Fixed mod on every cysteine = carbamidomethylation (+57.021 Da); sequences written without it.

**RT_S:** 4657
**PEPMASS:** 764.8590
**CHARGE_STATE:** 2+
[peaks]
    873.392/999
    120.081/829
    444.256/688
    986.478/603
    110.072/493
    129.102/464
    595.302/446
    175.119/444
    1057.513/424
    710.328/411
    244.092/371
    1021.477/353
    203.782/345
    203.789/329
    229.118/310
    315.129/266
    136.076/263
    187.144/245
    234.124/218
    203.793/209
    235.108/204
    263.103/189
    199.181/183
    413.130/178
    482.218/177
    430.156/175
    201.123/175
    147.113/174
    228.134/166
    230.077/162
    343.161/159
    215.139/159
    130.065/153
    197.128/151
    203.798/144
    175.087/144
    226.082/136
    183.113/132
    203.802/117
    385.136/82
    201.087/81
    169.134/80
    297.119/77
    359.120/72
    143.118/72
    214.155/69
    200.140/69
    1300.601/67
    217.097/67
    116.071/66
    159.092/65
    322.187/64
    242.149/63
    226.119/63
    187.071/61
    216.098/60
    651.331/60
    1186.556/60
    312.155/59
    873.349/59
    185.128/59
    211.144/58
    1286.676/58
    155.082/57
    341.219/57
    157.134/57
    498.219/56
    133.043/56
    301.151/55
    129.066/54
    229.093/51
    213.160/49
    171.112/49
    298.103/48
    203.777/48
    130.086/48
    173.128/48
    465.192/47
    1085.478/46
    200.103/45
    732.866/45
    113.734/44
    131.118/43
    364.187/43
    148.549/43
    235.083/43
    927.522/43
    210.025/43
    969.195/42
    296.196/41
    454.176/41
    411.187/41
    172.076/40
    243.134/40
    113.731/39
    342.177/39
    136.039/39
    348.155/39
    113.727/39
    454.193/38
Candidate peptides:
* IDNEALYDICFR (confidence 75%)
* LDNEALYDICFR (confidence 25%)
The sequence fits with Ile and with Leu.
What each peak is for the first candidate: 120.081 (Imm-F) | 133.043 (Imm-C(cam)) | 136.076 (Imm-Y) | 175.119 (y1) | 201.123 (a2) | 229.118 (b2) | 297.119 (int NEA-H2O) | 315.129 (int NEA) | 322.187 (y2) | 343.161 (b3) | 359.120 (int DNE) | 430.156 (int DNEA) | 454.193 (b4-H2O) | 465.192 (y3-NH3) | 482.218 (y3) | 595.302 (y4) | 710.328 (y5) | 873.392 (y6) | 986.478 (y7) | 1057.513 (y8) | 1186.556 (y9) | 1300.601 (y10)

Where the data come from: Proteolysis was carried out with trypsin. The mass spectrometer was Q Exactive.